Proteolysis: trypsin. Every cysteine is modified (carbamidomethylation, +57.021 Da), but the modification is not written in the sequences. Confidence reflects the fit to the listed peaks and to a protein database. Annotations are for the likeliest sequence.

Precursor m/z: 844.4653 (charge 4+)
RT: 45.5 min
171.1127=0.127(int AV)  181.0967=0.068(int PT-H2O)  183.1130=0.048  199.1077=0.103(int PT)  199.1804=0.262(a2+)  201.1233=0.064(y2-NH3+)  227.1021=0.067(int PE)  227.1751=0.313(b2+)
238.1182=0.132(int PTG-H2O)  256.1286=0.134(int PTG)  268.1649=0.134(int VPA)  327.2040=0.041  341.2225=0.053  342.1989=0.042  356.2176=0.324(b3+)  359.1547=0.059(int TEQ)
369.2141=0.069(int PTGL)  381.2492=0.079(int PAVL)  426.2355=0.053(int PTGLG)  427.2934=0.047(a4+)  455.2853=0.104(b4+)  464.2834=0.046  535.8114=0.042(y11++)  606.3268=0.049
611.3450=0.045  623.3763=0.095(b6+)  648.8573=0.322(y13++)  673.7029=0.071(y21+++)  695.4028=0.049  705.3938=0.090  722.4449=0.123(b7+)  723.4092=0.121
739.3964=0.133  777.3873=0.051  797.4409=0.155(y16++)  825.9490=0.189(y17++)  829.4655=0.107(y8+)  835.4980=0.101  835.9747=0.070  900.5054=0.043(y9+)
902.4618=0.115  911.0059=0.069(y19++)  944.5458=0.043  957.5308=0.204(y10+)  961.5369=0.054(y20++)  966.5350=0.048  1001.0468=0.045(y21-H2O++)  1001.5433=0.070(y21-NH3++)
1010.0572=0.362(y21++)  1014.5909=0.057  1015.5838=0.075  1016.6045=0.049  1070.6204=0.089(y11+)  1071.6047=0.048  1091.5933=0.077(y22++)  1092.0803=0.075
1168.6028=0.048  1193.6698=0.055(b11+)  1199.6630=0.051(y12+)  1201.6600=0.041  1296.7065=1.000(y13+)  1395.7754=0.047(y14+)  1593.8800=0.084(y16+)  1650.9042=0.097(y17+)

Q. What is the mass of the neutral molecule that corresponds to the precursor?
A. M = (m/z − 1.00728) × 4 = 3373.832 Da.

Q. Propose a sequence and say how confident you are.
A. LLEVPAVLTEQYPTGLGPTVPELGAGGLRPMAK
Confidence in the match: 99%

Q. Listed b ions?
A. b2, b3, b4, b6, b7 and b11.